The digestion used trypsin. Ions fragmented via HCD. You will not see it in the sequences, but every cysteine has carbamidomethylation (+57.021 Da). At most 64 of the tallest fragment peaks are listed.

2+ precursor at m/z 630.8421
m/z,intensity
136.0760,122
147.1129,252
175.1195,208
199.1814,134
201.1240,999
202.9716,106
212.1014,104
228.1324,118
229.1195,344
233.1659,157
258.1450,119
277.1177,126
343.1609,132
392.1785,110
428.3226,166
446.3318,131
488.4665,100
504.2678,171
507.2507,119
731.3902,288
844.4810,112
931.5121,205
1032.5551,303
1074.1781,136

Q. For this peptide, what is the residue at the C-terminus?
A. K = lysine.

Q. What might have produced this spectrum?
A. {"DITSIINDIEK": "confident"}

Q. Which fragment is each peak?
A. 147.1129 is y1+, 201.1240 is a2+, 229.1195 is b2+, 258.1450 is y2-H2O+, 343.1609 is int IND, 504.2678 is y4+, 731.3902 is y6+, 844.4810 is y7+, 931.5121 is y8+, 1032.5551 is y9+

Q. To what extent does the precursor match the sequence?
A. By calculation the m/z is 630.8377, which means an error of +6.9 ppm.

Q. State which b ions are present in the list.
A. b2.

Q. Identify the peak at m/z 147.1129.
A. The peak at m/z 147.1129 is assigned to y1+, which represents the last residue (K), charge 1+.

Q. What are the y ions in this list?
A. y1, y4, y6, y7, y8 and y9.